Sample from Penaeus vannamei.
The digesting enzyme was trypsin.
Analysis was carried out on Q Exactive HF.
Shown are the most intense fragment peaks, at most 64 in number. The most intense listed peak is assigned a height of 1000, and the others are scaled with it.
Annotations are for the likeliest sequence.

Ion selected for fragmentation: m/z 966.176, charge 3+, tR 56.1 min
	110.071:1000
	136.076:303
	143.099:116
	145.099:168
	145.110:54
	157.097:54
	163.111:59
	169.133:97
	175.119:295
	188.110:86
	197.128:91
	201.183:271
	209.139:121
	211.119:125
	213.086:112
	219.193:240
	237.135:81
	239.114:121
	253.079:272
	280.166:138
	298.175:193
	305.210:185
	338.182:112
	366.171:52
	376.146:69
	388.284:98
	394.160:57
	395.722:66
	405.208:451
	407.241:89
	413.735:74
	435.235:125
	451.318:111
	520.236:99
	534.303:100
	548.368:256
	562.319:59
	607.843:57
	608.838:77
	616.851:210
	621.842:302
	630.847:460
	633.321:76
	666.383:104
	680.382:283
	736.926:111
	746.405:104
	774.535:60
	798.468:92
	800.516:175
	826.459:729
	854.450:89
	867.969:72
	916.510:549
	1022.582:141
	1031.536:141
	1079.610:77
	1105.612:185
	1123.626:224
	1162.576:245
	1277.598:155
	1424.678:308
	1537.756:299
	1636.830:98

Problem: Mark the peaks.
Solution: imm H at 110.071, b4 at 826.459, y8 at 916.510, b8++ at 630.847, y3 at 405.208, y12 at 1424.678, imm Y at 136.076, b8-H2O++ at 621.842, y13 at 1537.756, y1 at 175.119, b9++ at 680.382, y10 at 1162.576, b7 at 1123.626, PVT internal at 298.175, cleaved tag at 305.210, b7-H2O at 1105.612, y11 at 1277.598, b6 at 1022.582, y9 at 1031.536, PVT-H2O internal at 280.166, TH-CO internal at 211.119, PVTH internal at 435.235, HV-CO internal at 209.139, TH internal at 239.114, b2-H2O at 213.086, VTH internal at 338.182, b10++ at 736.926, y6 at 746.405, PVTHV internal at 534.303, y4 at 520.236, y14 at 1636.830, PV-CO internal at 169.133, a4 at 798.468, PV internal at 197.128, HV internal at 237.135, y5 at 633.321, b4++ at 413.735, b12++ at 867.969, b3-H2O at 376.146, b7++ at 562.319, b3 at 394.160, a3 at 366.171

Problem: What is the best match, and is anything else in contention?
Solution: [Acetyl]-STYK[iTRAQ8plex]PVTHVIFDMDGLLLDTER
Confidence: almost certain

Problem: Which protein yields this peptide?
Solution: pseudouridine 5'-phosphatase (C7M84_013422, A0A3R7NW74), residues 2 to 23.

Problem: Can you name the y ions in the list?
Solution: y1, y3, y4, y5, y6, y8, y9, y10, y11, y12, y13 and y14.